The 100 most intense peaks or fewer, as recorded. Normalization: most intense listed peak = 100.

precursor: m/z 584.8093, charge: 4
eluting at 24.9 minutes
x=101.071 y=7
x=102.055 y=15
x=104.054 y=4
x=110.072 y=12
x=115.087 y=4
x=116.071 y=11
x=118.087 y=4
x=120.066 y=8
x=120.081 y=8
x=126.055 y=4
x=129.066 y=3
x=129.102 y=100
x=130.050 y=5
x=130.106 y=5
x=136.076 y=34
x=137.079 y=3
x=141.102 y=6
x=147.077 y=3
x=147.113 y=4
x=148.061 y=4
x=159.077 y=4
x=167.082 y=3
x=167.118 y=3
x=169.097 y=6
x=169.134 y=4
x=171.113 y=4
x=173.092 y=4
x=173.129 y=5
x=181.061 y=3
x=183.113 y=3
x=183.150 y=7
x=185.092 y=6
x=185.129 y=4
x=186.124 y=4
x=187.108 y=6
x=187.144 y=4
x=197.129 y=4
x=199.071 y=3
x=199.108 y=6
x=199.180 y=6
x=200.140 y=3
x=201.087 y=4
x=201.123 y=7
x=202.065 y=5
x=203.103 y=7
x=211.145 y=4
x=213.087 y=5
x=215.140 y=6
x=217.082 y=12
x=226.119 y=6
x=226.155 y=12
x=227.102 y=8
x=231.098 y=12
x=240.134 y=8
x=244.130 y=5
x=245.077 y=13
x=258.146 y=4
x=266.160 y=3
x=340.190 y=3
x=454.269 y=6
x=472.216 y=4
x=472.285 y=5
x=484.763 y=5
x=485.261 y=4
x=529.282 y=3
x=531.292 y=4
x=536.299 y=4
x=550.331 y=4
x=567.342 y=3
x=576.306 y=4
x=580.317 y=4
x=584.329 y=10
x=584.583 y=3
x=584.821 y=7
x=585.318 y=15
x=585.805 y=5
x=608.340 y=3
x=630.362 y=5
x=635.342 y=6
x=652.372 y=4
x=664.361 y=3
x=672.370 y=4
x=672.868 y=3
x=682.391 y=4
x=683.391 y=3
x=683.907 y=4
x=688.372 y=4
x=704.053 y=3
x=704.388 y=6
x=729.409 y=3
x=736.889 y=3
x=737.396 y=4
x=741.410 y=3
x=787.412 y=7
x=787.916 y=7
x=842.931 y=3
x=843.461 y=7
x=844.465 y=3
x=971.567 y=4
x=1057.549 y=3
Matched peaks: 101.071 = imm Q, 102.055 = imm E, 136.076 = imm Y, 137.079 = imm Y isotope, 240.134 = b2-H2O, 245.077 = y2-NH3, 258.146 = b2, 454.269 = b4-H2O, 472.285 = b4, 531.292 = y4, 550.331 = y9 2+, 580.317 = precursor-H2O 4+, 630.362 = y5, 635.342 = b5, 672.370 = y11 2+, 672.868 = y11 2+ isotope, 736.889 = y12 2+, 737.396 = y12 2+ isotope, 787.412 = y13 2+, 787.916 = y13 2+ isotope, 842.931 = y14-NH3 2+, 843.461 = y7, 844.465 = y7 isotope, 971.567 = y8
Top hit: KELTYQTEEDKKNVVRLQD
Conf.: 99%
Modified residues: none; Calculated mass: 2335.2020 Da; Mass error: +2.6 ppm; Share of listed intensity explained: 25%; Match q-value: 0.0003

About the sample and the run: The origin of the sample is Siniperca chuatsi. Sample conditions: material: fermented fish (Chouguiyu); treatment: spontaneous fermentation; time: 8 days fermentation; extract: peptide extract (0.01 M HCl, ethanol deproteinised). Proteolytic digestion was not part of the sample preparation. The instrument in this experiment was Q Exactive HF; ions were fragmented by HCD.